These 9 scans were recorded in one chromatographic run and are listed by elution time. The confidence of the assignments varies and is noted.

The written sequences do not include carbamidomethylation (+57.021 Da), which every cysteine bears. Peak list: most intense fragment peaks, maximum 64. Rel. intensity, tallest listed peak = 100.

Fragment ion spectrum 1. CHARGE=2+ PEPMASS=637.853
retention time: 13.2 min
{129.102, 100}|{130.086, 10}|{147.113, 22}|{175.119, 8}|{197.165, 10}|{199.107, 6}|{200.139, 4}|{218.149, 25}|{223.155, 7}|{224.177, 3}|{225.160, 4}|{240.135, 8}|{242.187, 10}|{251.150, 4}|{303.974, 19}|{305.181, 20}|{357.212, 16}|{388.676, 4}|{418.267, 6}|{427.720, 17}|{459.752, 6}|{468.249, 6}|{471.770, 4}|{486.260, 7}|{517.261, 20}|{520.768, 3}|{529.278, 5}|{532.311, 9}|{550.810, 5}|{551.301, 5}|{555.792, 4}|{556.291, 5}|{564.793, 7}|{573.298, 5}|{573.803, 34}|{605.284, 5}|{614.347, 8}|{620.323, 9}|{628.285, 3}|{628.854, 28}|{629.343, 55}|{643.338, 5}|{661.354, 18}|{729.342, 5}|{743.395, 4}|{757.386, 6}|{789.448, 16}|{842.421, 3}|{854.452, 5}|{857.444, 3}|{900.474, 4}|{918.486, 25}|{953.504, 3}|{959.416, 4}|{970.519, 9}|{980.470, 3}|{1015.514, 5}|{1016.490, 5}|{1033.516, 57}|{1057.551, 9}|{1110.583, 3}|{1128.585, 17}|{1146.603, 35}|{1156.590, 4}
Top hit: KLDEKENLSAK [99%]
Monoisotopic mass: 1273.6878 Da
Organism: Homo sapiens
What each peak is: 129.10 = y1-H2O, 130.09 = y1-NH3, 147.11 = y1, 200.14 = y2-H2O, 218.15 = y2, 224.18 = b2-H2O, 225.16 = b2-NH3, 242.19 = b2, 305.18 = y3, 357.21 = b3, 418.27 = y4, 459.75 = y8(2+), 468.25 = b4-H2O, 486.26 = b4, 517.26 = y9(2+), 520.77 = b9-NH3(2+), 529.28 = b9(2+), 532.31 = y5, 555.79 = b10-H2O(2+), 556.29 = b10-NH3(2+), 564.79 = b10(2+), 573.80 = y10(2+), 614.35 = b5, 628.85 = p-H2O(2+), 629.34 = p-NH3(2+), 643.34 = y6-H2O, 661.35 = y6, 743.40 = b6, 789.45 = y7, 857.44 = b7, 900.47 = y8-H2O, 918.49 = y8, 953.50 = b8-NH3, 970.52 = b8, 1015.51 = y9-H2O, 1016.49 = y9-NH3, 1033.52 = y9, 1057.55 = b9, 1110.58 = b10-H2O, 1128.59 = b10, 1146.60 = y10

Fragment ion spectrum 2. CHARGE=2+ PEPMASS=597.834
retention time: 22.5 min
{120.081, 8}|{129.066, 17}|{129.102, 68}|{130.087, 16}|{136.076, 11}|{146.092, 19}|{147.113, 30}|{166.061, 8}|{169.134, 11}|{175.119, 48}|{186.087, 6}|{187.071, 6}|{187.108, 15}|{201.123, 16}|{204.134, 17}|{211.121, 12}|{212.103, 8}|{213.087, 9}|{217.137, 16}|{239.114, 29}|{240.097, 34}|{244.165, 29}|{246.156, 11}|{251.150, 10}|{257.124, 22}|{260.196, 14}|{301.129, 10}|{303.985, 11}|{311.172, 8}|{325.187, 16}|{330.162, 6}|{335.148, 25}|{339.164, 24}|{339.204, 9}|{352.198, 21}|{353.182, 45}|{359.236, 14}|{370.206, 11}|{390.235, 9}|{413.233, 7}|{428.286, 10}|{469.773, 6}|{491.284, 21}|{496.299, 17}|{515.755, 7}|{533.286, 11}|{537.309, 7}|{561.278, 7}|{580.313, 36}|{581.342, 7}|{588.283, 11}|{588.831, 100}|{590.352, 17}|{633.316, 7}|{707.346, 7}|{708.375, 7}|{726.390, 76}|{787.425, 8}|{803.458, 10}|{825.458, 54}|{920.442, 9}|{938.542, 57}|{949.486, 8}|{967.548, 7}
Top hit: QQLVETHLAR [99%]
Monoisotopic mass: 1193.6517 Da
Organism: Homo sapiens
What each peak is: 175.12 = y1, 239.11 = b2-H2O, 240.10 = b2-NH3, 246.16 = y2, 251.15 = int(HL), 257.12 = b2, 352.20 = b3-H2O, 353.18 = b3-NH3, 359.24 = y3, 370.21 = b3, 413.23 = y7(2+), 469.77 = y8(2+), 496.30 = y4, 580.31 = b5-H2O, 588.83 = p-H2O(2+), 708.38 = y6-H2O, 726.39 = y6, 825.46 = y7, 938.54 = y8

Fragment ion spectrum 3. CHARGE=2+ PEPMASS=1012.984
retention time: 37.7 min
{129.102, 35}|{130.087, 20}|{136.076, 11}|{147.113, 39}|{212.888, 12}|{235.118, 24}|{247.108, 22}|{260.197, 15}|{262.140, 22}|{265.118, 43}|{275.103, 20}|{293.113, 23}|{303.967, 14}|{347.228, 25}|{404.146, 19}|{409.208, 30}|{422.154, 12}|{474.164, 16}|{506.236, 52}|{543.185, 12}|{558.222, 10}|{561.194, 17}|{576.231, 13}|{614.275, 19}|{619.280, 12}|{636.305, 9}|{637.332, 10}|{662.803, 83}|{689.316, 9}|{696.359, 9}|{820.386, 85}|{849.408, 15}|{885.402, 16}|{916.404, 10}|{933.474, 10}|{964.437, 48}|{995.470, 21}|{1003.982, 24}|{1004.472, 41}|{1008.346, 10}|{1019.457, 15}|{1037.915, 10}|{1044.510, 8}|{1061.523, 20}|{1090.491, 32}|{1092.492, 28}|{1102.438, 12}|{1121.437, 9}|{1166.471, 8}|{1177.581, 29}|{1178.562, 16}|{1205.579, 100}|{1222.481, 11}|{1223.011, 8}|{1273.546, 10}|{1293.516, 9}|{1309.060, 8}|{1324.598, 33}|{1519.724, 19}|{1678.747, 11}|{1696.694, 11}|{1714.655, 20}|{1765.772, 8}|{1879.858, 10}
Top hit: RYADLTEDQLPSCESLK [99%]
Monoisotopic mass: 2023.9521 Da
Organism: Homo sapiens
What each peak is: 129.10 = y1-H2O, 130.09 = y1-NH3, 136.08 = Y immonium, 147.11 = y1, 260.20 = y2, 347.23 = y3, 474.16 = int(PSCE), 506.24 = b4, 561.19 = int(PSCES), 619.28 = y5-NH3, 636.31 = y5, 820.39 = y7, 849.41 = b7, 933.47 = y8, 964.44 = b8, 1003.98 = p-H2O(2+), 1004.47 = p-NH3(2+), 1044.51 = y9-NH3, 1061.52 = y9, 1092.49 = b9, 1177.58 = a10, 1205.58 = b10, 1519.72 = y13, 1678.75 = b14, 1765.77 = b15

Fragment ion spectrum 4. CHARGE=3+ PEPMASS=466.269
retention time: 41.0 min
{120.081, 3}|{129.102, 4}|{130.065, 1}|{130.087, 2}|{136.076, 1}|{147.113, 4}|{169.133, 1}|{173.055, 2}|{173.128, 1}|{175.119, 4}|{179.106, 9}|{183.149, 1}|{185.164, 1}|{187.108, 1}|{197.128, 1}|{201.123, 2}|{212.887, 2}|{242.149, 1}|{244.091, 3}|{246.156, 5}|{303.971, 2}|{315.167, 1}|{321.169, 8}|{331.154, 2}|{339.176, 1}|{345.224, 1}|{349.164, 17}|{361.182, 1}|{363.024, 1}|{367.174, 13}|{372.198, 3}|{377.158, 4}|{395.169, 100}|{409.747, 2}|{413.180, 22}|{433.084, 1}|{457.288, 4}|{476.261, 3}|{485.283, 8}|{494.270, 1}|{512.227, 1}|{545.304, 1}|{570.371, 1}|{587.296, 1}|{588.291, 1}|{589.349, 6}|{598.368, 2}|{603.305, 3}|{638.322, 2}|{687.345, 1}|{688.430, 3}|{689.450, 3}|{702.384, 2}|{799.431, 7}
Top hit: RTNIIPVIEDAR [75%]; RTNIIPVLEDAR [15%]
What each peak is (first sequence): 175.12 = y1, 246.16 = y2, 361.18 = y3, 372.20 = b3, 457.29 = a4, 485.28 = b4, 570.37 = a5, 598.37 = b5, 603.31 = y5, 702.38 = y6, 799.43 = y7

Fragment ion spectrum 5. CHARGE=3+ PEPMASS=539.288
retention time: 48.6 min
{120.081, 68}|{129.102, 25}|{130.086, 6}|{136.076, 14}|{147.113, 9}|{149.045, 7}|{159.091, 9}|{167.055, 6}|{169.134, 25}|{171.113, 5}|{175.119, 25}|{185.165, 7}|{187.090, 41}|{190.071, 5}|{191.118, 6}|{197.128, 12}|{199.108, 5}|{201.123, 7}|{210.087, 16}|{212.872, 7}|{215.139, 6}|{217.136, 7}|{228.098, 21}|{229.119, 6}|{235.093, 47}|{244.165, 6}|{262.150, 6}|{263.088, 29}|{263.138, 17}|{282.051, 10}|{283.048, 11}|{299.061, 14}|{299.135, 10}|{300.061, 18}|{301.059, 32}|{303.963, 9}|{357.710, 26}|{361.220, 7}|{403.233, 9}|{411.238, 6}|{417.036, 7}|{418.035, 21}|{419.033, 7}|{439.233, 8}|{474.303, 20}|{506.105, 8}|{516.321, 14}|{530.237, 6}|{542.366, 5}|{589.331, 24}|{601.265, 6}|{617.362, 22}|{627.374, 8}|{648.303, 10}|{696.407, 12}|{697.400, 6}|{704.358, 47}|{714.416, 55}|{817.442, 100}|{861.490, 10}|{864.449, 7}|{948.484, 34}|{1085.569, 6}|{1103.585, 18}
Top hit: GSTAPVGGGAFPTIVER [90%]
Monoisotopic mass: 1614.8366 Da
Organism: Homo sapiens
What each peak is: 120.08 = F immonium, 175.12 = y1, 228.10 = b3-H2O, 299.14 = b4-H2O, 357.71 = y6(2+), 403.23 = y3, 439.23 = int(PVGGGA), 516.32 = y4, 617.36 = y5, 696.41 = y6-H2O, 697.40 = y6-NH3, 714.42 = y6, 861.49 = y7, 1085.57 = y11-H2O, 1103.59 = y11
Probably co-isolated: MMLDDIVSR [z=2] - 262.15 = y2, 263.09 = b2, 361.22 = y3, 474.30 = y4, 589.33 = y5, 704.36 = y6, 817.44 = y7, 948.48 = y8

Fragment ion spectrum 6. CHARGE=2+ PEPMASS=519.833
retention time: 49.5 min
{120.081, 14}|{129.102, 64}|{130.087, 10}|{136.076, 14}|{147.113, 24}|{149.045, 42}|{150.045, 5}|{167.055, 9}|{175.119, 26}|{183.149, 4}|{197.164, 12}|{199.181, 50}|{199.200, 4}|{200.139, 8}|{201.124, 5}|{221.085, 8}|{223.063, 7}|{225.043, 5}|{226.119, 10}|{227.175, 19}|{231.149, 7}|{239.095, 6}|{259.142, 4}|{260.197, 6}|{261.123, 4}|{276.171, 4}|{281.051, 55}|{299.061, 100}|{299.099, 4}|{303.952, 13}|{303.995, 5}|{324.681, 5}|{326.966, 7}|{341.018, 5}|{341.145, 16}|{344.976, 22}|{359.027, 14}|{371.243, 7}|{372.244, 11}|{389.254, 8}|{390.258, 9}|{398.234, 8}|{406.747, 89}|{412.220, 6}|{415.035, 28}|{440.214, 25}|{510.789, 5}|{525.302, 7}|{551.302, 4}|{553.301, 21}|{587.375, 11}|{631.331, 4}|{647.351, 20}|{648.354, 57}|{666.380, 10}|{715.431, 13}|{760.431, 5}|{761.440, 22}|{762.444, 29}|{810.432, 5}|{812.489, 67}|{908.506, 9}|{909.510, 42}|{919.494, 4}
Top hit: ILPQDVILK [99%]
Monoisotopic mass: 1037.6485 Da
Organism: Homo sapiens
What each peak is: 129.10 = y1-H2O, 130.09 = y1-NH3, 147.11 = y1, 199.18 = a2, 227.18 = b2, 260.20 = y2, 341.15 = int(PQD), 398.23 = y7-NH3(2+), 406.75 = y7(2+), 440.21 = int(PQDV), 553.30 = int(PQDVI), 587.38 = y5, 666.38 = b6, 715.43 = y6, 762.44 = b7-NH3, 812.49 = y7

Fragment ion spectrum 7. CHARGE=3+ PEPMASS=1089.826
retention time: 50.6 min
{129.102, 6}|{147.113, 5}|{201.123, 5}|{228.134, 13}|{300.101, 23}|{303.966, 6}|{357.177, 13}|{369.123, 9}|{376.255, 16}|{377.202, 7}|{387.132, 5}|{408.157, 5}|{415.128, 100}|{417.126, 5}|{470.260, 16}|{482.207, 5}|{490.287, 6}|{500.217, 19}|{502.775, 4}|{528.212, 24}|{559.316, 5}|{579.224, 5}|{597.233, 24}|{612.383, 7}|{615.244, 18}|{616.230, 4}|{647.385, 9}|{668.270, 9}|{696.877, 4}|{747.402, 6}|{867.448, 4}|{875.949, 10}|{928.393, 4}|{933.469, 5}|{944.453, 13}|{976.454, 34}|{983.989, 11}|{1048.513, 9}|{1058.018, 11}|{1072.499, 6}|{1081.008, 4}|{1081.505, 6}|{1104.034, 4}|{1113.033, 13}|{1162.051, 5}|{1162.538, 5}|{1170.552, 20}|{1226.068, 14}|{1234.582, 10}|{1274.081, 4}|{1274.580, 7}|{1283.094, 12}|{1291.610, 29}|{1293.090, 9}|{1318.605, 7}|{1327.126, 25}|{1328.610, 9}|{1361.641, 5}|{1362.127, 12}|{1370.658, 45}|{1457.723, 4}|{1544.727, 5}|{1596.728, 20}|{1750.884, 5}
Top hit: (-17.03)-QGMDLSANQDEETDQETFQLEIDRDTKK [99%]
Monoisotopic mass: 3266.4521 Da
Organism: Homo sapiens
What each peak is: 129.10 = y1-H2O, 147.11 = y1, 201.12 = int(LS), 300.10 = b3, 376.26 = y3, 387.13 = a4, 415.13 = b4, 500.22 = a5, 502.78 = y8(2+), 528.21 = b5, 559.32 = y9(2+), 597.23 = b6-H2O, 615.24 = b6, 647.39 = y5, 668.27 = b7-H2O, 696.88 = y11(2+), 747.40 = y12(2+), 867.45 = y14-NH3(2+), 875.95 = y14(2+), 928.39 = b9, 933.47 = y15(2+), 983.99 = y16(2+), 1048.51 = y17(2+), 1104.03 = y18-H2O(2+), 1113.03 = y18(2+), 1170.55 = y19(2+), 1226.07 = y20-NH3(2+), 1234.58 = y20(2+), 1283.09 = y21-NH3(2+), 1291.61 = y21(2+), 1318.61 = y22-NH3(2+), 1327.13 = y22(2+), 1361.64 = y23-H2O(2+), 1362.13 = y23-NH3(2+), 1750.88 = y14

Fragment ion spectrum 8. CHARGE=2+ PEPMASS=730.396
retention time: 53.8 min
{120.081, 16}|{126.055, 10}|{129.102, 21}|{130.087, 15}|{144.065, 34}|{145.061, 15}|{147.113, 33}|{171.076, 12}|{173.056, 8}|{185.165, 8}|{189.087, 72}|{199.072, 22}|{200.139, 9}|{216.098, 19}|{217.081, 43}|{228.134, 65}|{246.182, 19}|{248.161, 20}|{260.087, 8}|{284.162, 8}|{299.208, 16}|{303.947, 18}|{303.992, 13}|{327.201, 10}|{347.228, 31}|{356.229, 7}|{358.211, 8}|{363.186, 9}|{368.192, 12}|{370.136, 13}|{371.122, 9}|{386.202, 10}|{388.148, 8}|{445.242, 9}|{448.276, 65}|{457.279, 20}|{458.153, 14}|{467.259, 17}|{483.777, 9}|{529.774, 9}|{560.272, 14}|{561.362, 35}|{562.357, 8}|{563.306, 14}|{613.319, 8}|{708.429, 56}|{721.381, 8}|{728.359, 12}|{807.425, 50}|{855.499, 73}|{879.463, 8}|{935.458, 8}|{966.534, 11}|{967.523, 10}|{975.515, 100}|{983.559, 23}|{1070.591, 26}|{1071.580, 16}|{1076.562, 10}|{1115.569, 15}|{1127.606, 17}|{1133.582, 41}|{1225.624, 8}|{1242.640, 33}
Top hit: GGLVGTPAPFSIDTK [99%]
Monoisotopic mass: 1458.7718 Da
Organism: Homo sapiens
What each peak is: 120.08 = F immonium, 129.10 = y1-H2O, 130.09 = y1-NH3, 147.11 = y1, 200.14 = a3, 228.13 = b3, 248.16 = y2, 299.21 = a4, 327.20 = b4, 363.19 = y3, 445.24 = int(PFSI), 467.26 = b6-H2O, 529.77 = y10-H2O(2+), 560.27 = int(PFSID), 563.31 = y5, 721.38 = p-H2O(2+), 807.43 = y7, 975.52 = y9, 1076.56 = y10, 1115.57 = y11-H2O, 1133.58 = y11

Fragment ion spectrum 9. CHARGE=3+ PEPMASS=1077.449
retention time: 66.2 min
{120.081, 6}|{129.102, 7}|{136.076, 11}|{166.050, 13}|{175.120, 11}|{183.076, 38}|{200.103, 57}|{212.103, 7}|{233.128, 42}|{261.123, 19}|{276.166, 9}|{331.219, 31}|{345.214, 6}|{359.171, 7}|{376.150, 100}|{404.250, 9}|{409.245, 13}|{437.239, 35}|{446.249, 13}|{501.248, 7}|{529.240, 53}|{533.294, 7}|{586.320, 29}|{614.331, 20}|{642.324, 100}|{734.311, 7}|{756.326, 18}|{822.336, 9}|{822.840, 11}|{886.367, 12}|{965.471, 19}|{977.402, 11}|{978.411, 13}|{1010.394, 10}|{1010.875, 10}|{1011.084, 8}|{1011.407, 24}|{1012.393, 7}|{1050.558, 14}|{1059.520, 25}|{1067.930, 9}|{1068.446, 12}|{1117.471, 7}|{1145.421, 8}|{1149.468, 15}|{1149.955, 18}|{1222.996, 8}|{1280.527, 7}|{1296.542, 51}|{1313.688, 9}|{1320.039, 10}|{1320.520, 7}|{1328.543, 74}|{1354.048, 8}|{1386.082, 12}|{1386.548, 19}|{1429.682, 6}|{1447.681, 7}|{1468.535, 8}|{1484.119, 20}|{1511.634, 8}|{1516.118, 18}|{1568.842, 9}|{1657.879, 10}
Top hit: AQPYDPNFYDETYDYGGFTMM(+15.99)FDDRR [45%]; AQPYDPNFYDETYDYGGFTM(+15.99)MFDDRR [45%]
Organism: Homo sapiens
What each peak is (first sequence): 120.08 = F immonium, 136.08 = Y immonium, 175.12 = y1, 183.08 = b2-NH3, 200.10 = b2, 331.22 = y2, 359.17 = int(PNF), 376.15 = int(PYD), 446.25 = y3, 734.31 = int(PYDPNF), 756.33 = y12(2+), 886.37 = y14-H2O(2+), 1011.08 = y24(3+), 1067.93 = y17(2+), 1149.47 = y18(2+), 1223.00 = y19(2+), 1296.54 = y21-CH4SO(2+), 1320.04 = y21-NH3(2+), 1328.54 = y21(2+), 1484.12 = y24-CH4SO(2+), 1511.63 = y12, 1516.12 = y24(2+)

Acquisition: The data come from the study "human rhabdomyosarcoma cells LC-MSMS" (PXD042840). Material from Homo sapiens was analysed. Sample details: strain: RD cell line; EV-A71 strain H; material: cells; medium: DMEM with 2% FBS; treatment: EV-A71 infection + Pien Tze Huang; dose: 20 µg/mL Pien Tze Huang; MOI 0.01; time: 24 h. Protein digestion was performed with trypsin. These are HCD spectra acquired on Q Exactive HF.